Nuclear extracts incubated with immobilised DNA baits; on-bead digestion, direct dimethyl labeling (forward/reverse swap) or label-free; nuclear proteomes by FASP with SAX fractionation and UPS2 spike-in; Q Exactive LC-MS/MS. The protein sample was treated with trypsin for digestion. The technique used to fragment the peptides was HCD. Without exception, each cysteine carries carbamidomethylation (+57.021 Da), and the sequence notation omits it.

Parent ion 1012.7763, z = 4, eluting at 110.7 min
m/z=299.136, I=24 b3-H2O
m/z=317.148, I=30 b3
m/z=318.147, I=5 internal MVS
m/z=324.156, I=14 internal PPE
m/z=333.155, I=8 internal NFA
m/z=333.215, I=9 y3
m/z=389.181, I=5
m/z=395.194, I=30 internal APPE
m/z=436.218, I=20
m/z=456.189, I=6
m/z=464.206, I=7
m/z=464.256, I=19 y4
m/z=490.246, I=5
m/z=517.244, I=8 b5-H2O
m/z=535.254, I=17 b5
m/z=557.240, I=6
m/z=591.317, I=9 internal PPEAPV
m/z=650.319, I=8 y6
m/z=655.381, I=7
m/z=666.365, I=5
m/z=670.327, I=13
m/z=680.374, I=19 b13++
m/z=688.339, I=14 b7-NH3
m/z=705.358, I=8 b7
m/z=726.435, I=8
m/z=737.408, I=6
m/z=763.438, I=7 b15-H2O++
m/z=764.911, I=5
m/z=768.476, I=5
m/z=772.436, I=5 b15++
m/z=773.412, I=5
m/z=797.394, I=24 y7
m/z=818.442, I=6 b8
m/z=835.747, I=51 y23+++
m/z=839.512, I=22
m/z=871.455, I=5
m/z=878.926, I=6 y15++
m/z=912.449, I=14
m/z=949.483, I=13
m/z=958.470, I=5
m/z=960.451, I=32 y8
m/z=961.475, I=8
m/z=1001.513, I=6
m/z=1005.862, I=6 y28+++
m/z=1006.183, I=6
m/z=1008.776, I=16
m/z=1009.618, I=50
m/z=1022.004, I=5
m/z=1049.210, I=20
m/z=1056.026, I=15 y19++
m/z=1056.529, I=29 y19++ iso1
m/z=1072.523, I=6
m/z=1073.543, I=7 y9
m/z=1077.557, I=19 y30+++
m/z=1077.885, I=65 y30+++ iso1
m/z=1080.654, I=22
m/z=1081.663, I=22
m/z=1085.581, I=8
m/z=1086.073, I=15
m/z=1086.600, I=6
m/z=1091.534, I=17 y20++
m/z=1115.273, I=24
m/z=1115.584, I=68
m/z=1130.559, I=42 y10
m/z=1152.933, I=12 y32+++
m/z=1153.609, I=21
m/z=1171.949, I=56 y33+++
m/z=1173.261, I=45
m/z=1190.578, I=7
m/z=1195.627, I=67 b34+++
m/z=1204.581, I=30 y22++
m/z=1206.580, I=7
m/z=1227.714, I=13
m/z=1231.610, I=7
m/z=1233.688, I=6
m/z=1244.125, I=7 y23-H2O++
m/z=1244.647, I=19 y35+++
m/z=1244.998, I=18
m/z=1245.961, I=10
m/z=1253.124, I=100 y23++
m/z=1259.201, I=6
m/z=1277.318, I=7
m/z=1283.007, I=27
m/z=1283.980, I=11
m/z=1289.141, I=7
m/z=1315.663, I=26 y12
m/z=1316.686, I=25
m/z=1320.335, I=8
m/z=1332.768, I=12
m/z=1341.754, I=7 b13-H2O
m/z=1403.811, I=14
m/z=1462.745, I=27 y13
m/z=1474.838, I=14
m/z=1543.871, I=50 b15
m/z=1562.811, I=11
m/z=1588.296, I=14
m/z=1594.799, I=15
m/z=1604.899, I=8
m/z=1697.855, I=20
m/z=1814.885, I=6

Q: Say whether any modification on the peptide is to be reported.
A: Negative.

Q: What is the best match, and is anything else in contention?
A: TTNFAGILSQGLRIAPPEAPVTGYMFGKGIYFADMVSK
Conf.: firm
Other contenders: nothing close

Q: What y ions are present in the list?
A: y3, y4, y6, y7, y8, y9, y10, y12, y13, y15, y19, y20, y22, y23, y28, y30, y32, y33 and y35.

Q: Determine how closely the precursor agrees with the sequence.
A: The theoretical m/z is 1012.7732, which gives an error of +3.0 ppm.

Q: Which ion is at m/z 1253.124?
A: m/z 1253.124, ion y23++, the last 23 residues (PPEAPVTGYMFGKGIYFADMVSK), charge 2+.

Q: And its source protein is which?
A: Poly [ADP-ribose] polymerase 1 (PARP1, P09874), residues 866 to 903.